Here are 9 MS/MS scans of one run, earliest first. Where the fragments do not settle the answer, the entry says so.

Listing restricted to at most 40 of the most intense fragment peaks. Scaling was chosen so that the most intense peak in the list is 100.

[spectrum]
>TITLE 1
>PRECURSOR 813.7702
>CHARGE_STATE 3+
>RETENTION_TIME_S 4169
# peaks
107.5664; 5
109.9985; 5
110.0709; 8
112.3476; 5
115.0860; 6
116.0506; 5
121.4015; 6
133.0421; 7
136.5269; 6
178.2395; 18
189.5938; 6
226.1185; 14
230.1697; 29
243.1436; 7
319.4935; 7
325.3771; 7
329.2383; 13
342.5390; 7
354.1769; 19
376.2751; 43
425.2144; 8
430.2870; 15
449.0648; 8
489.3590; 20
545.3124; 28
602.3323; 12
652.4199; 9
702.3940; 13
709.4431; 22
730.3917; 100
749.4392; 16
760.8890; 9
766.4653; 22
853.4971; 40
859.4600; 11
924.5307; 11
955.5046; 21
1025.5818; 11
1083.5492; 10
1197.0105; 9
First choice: (tmt)-VTN(deam)GQPQQATTGTASGGYIK(tmt) with an M+1 precursor - high
Protein match: Synaptosomal-associated protein (SNAP23, A0ABI7XRW0) | Protein positions: 133-152
Identified fragments: 730.39 (b5), 376.28 (y1), 853.50 (y6), 230.17 (intact tag), 545.31 (b3), 766.47 (y5), 709.44 (y4), 955.50 (b7), 489.36 (y2), 354.18 (int(QPQ)), 749.44 (y5-NH3), 430.29 (b2), 226.12 (int(QP)), 702.39 (a5), 329.24 (b1), 602.33 (b4), 1025.58 (y8), 924.53 (y7), 652.42 (y3), 425.21 (int(PQQA))

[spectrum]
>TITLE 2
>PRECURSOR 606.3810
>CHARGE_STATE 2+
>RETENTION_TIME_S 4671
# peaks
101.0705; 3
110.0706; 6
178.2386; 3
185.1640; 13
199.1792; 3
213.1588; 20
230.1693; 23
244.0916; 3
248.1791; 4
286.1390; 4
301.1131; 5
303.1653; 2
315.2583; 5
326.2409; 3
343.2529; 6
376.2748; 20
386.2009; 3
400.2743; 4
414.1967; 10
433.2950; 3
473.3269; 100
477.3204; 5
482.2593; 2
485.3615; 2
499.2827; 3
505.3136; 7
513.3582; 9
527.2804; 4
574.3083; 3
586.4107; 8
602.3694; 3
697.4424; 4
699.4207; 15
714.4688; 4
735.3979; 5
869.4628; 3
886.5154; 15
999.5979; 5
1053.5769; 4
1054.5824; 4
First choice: VLLGDQIPK(tmt) - very high
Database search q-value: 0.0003 | Protein match: Proteasome subunit beta (PSMB6, A0ABI7ZXE7) | Protein positions: 222-230
Identified fragments: 473.33 (y2), 230.17 (intact tag), 376.27 (y1), 213.16 (b2), 886.52 (y6), 185.16 (a2), 414.20 (int(LGDQ)), 586.41 (y3), 999.60 (y7), 301.11 (int(GDQ)), 714.47 (y4), 697.44 (y4-NH3), 286.14 (int(LGD)), 244.09 (int(DQ)), 326.24 (b3), 101.07 (imm. Q)

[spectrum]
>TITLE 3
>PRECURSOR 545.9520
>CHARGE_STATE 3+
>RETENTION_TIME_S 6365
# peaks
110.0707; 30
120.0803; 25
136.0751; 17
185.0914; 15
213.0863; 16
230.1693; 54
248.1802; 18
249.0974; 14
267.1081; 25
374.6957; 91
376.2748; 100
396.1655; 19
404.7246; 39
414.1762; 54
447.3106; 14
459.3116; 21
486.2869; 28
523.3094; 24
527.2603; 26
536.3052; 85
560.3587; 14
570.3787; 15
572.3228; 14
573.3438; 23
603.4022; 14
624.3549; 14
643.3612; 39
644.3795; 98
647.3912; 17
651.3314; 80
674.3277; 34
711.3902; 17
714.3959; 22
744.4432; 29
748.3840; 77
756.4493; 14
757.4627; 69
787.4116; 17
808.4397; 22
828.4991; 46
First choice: EHFLFLTPDC(cam)K(tmt) - very high
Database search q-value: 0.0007 | Protein match: Cystatin kininogen-type domain-containing protein (KNG1, A0ABI7ZEX4) | Protein positions: 209-219
Identified fragments: 376.27 (y1), 374.70 (y4^2), 536.31 (y2), 651.33 (y3), 748.38 (y4), 414.18 (b3), 230.17 (intact tag), 674.33 (b5), 110.07 (imm. H), 527.26 (b4), 120.08 (imm. F), 267.11 (b2), 396.17 (b3-H2O), 787.41 (b6), 213.09 (int(PD)), 185.09 (int(PD-CO)), 249.10 (b2-H2O)

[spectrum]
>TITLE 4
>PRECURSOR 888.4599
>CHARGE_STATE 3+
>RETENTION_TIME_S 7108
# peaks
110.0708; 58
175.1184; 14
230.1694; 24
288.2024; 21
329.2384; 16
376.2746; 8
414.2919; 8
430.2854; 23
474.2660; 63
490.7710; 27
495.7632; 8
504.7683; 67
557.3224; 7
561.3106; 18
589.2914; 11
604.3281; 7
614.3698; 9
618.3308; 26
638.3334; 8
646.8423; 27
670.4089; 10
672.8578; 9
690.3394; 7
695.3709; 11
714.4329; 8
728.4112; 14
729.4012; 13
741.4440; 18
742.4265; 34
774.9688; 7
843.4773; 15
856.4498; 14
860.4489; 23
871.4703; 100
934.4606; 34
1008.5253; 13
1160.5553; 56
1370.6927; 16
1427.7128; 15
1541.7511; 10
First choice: (tmt)-VTPSQEHLNGPLPEPFTN(deam)GEIR with an M+1 precursor - high
Protein match: Na(+)/H(+) exchange regulatory cofactor NHE-RF (SLC9A3R1, A0ABI8AF27) | Protein positions: 251-272
Identified fragments: 871.47 (b6), 504.77 (b7^2), 474.27 (y4), 110.07 (imm. H), 1160.56 (y10), 742.43 (b5), 934.46 (y8), 646.84 (b10^2), 618.33 (b9^2), 230.17 (intact tag), 430.29 (b2), 288.20 (y2), 561.31 (b8^2), 329.24 (b1), 1370.69 (y12), 1427.71 (y13), 843.48 (a6), 856.45 (b14-NH3^2), 175.12 (y1), 1008.53 (b7), 589.29 (y5), 695.37 (b11^2), 1541.75 (y14), 614.37 (b4), 495.76 (b7-H2O^2), 714.43 (a5), 638.33 (b10-NH3^2), 690.34 (y6)

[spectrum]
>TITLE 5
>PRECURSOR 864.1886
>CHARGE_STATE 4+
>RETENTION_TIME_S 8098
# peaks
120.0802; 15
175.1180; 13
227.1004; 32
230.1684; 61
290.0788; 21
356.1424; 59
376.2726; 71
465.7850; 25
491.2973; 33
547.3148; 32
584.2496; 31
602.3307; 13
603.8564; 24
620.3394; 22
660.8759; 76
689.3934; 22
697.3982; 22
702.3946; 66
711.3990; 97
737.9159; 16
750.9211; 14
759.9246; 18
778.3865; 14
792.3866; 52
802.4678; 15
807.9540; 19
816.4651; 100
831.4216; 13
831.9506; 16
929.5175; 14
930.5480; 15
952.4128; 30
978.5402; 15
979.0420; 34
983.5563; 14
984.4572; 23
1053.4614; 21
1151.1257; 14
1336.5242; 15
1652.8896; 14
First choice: (tmt)-K(tmt)LDDYLNTPLPEEIDANTC(cam)GDEDK(tmt) with an M+1 precursor - high
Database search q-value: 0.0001 | Protein match: Chloride intracellular channel protein (CLIC5, A0ABI7Z8C3) | Protein positions: 333-356
Identified fragments: 816.47 (b10^2), 711.40 (b8^2), 660.88 (b7^2), 376.27 (y1), 702.39 (b8-H2O^2), 230.17 (intact tag), 356.14 (int(PEE)), 792.39 (y5), 491.30 (y2), 547.31 (b5^2), 227.10 (int(PE)), 584.25 (y8^2), 952.41 (y6), 465.79 (b4^2), 603.86 (b6^2), 620.34 (y3), 1053.46 (y7), 807.95 (b10-NH3^2), 759.92 (b9^2), 930.55 (b4), 750.92 (b9-H2O^2), 929.52 (b12^2), 602.33 (y3-H2O)

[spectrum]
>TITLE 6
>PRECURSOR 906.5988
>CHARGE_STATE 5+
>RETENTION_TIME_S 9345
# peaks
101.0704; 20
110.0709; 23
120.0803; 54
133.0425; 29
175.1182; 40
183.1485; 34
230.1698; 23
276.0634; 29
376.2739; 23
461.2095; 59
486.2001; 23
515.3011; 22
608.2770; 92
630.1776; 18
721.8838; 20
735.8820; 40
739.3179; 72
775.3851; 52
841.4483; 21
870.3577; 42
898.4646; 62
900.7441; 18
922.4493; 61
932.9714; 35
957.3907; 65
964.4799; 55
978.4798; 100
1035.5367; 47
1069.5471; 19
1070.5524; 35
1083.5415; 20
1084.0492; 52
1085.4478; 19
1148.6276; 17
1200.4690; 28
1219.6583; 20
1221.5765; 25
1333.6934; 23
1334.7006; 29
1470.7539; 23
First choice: (tmt)-EGVMEFLLANHPLDC(cam)PIC(cam)DQGGEC(cam)DLQDQSMMFGNDR with an M+1 precursor - very high
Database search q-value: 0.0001 | Protein match: NADH-ubiquinone oxidoreductase 75 kDa subunit, mitochondrial (NDUFS1, A0ABI7ZB33) | Protein positions: 78-114
Identified fragments: 978.48 (b15^2), 608.28 (y5), 739.32 (y6), 957.39 (y8), 898.46 (b14^2), 922.45 (b6), 461.21 (y4), 120.08 (imm. F), 775.39 (b5), 1084.05 (b17^2 isotope), 1035.54 (b7), 870.36 (y7), 735.88 (b11^2), 175.12 (y1), 276.06 (int(DC(cam))), 133.04 (imm. C(cam)), 1334.70 (b10 isotope), 1200.47 (y10), 230.17 (intact tag), 1470.75 (b11), 1333.69 (b10), 110.07 (imm. H), 486.20 (int(PLDC(cam))), 515.30 (b3), 1083.54 (b17^2), 101.07 (imm. Q), 1219.66 (b9), 1085.45 (y9), 1148.63 (b8)

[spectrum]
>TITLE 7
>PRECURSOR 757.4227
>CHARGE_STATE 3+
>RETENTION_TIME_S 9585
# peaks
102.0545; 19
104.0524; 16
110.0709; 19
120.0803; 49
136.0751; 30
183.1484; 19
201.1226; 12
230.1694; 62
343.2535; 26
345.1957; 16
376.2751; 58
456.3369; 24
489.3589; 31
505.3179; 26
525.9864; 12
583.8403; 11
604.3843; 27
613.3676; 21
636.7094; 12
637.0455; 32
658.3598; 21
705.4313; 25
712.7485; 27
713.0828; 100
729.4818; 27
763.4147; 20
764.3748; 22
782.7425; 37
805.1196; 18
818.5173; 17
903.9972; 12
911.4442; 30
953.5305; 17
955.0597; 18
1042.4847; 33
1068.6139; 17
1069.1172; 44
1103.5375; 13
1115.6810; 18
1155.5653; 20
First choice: (tmt)-N(deam)QAGYFMLPTVITDIK(tmt) - very high
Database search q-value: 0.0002 | Protein match: Aldehyde dehydrogenase domain-containing protein (ALDH8A1, A0ABI7X8L8) | Protein positions: 398-413
Identified fragments: 230.17 (intact tag), 376.28 (y1), 120.08 (imm. F), 1042.48 (b7), 489.36 (y2), 136.08 (imm. Y), 911.44 (b6), 604.38 (y3), 705.43 (y4), 764.37 (b5), 1155.57 (b8), 1115.68 (y8), 818.52 (y5), 104.05 (imm. M), 345.20 (b1)

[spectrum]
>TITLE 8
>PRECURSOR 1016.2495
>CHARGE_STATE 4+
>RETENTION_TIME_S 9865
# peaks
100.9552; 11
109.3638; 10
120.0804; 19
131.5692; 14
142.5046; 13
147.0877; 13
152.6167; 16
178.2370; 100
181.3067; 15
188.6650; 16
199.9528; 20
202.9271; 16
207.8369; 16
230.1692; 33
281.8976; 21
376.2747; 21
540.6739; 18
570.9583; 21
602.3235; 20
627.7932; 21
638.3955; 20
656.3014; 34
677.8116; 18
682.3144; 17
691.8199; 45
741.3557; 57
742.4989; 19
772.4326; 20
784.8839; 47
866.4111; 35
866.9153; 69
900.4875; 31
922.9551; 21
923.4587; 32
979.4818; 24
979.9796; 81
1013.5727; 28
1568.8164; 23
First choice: (tmt)-QAEEDSHLDGAVPIPAASGN(deam)GADDLQQMIQAVVDNVR with an M+1 precursor - low
Identified fragments: 741.36 (b12^2), 691.82 (b11^2), 656.30 (b10^2), 230.17 (intact tag), 900.49 (y8), 1013.57 (y9), 627.79 (b9^2), 772.43 (y7), 602.32 (y5)

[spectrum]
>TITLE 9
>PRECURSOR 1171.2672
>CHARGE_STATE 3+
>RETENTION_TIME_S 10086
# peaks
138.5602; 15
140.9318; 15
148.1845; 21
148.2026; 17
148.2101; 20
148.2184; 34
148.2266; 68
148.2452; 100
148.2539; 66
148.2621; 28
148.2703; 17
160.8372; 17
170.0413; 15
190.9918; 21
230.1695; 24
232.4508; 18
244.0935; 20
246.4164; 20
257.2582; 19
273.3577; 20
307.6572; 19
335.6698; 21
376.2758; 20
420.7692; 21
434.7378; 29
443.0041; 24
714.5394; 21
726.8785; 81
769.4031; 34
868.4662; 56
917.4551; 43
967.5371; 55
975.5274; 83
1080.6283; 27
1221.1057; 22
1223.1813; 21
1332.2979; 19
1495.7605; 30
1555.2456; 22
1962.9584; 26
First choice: (tmt)-DNNPVVVLENELMYGVPFEFPSEAQSK(tmt) with an M+1 precursor - high
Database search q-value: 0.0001 | Protein match: Pyruvate dehydrogenase E1 component subunit beta (PDHB, A0ABI7YSZ8) | Protein positions: 193-219
Identified fragments: 975.53 (y7), 868.47 (b6), 967.54 (b7), 769.40 (b5), 1495.76 (y11), 1080.63 (b8), 230.17 (intact tag), 376.28 (y1)

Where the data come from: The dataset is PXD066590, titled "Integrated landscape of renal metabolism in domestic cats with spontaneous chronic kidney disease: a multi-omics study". Sample: Felis catus. Experimental condition: material: kidney cortex. Proteins were digested with trypsin. Spectrometer: Orbitrap Fusion Lumos.